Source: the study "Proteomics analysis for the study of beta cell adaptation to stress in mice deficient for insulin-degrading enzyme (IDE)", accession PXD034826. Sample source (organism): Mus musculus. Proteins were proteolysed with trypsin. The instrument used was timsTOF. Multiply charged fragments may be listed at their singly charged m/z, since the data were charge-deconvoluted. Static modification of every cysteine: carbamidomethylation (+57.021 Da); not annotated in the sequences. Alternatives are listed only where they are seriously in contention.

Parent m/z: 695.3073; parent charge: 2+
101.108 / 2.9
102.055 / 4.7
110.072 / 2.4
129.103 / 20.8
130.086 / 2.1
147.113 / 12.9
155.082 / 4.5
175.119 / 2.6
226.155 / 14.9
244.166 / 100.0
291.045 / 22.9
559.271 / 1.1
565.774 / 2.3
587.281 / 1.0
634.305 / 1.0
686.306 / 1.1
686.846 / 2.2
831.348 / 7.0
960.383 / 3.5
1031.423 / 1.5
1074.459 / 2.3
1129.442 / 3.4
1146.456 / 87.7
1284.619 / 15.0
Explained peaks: 101.108 [immonium K], 102.055 [immonium E], 129.103 [y1-H2O+], 130.086 [y1-NH3+], 147.113 [y1+], 226.155 [y2-H2O+], 244.166 [y2+], 559.271 [y5+], 587.281 [b5+], 686.306 [precursor-H2O++], 831.348 [b7+], 960.383 [b8+], 1031.423 [b9+], 1146.456 [b10+]
Top hit: RTAEEEDEADPK
Confidence in the match: secure
Modified residues: none
Monoisotopic mass: 1388.6056 Da
Explained intensity: 82%
Bonds covered: 6 of 11
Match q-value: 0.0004
Precursor neutral mass: 1388.600 Da